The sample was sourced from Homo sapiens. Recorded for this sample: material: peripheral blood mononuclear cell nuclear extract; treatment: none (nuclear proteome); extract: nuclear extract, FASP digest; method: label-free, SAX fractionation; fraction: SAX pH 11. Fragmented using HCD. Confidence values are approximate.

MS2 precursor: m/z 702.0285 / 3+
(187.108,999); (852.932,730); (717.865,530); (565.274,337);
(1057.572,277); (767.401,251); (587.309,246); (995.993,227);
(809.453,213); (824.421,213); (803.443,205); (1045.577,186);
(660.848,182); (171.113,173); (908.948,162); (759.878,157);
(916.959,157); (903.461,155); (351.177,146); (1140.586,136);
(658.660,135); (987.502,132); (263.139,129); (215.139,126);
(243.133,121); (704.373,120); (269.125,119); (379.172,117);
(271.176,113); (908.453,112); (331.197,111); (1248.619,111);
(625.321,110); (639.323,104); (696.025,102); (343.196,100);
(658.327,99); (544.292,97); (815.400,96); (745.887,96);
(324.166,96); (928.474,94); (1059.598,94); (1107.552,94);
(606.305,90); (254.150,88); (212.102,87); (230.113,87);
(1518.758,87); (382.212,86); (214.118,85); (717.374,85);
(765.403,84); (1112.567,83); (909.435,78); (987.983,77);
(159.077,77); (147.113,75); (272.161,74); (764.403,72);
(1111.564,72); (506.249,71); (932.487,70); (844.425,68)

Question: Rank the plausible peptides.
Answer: IGTQGNVNFGGRPQLPGSHPA [99%]

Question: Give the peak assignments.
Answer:
159.077	internal-GT
171.113	b2
187.108	y2
212.102	internal-TQ-H2O
214.118	internal-NV
230.113	internal-TQ
254.150	b3-H2O
272.161	b3
324.166	y3
379.172	internal-PGSH
382.212	b4-H2O
565.274	y6
587.309	y12^2
660.848	y13^2
696.025	parent-H2O^3
717.865	y14^2
767.401	y15^2
824.421	y16^2
844.425	y17-NH3^2
852.932	y17^2
903.461	y9
908.453	y18-NH3^2
908.948	y18-NH3^2 13C
916.959	y18^2
995.993	y20^2

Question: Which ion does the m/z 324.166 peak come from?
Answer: m/z: 324.166 | Ion: y3 | Description: the last 3 residues (HPA), charge 1+

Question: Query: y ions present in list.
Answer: y2, y3, y6, y9, y12, y13, y14, y15, y16, y17, y18 and y20.

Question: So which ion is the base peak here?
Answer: The signal at m/z 187.108 is annotated y2: the last 2 residues (PA), charge 1+.

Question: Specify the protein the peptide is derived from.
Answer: Tyrosine-protein kinase SYK (SYK, P43405), residues 262 to 282.